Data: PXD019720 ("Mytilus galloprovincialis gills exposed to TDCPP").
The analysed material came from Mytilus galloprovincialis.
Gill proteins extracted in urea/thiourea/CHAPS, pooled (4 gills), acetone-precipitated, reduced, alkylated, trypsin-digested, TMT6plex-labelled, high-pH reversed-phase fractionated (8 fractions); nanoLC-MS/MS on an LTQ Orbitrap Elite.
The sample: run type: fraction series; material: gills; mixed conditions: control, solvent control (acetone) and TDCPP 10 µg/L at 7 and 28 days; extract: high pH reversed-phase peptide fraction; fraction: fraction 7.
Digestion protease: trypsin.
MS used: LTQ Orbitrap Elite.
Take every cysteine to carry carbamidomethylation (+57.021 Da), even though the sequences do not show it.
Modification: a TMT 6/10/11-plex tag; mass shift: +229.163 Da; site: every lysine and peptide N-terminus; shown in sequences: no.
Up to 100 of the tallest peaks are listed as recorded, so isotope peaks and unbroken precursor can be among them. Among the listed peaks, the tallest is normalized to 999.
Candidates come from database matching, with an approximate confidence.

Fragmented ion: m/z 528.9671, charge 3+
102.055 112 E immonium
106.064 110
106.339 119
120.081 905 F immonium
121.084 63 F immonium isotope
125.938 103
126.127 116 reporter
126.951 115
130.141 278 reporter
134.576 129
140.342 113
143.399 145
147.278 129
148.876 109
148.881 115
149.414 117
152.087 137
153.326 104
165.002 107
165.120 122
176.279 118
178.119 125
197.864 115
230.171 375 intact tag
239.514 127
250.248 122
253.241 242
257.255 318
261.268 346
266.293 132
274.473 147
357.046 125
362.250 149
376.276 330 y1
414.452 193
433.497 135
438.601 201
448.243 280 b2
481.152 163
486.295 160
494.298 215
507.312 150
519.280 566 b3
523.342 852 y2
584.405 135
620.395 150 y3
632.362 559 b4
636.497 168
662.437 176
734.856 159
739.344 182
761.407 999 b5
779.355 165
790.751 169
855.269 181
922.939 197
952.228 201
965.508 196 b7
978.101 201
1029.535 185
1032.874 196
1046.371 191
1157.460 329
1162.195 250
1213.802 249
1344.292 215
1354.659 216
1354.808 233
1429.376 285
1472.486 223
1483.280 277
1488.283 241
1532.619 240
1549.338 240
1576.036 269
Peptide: SMALEFGPFK
How sure: very high
Other possibilities: none
Formula: C69[13C]8H119N13[15N]2O18S; Calculated monoisotopic mass: 1583.8787 Da; Explained intensity: 35%; Bond coverage: 7 of 9; Precursor neutral mass: 1583.879 Da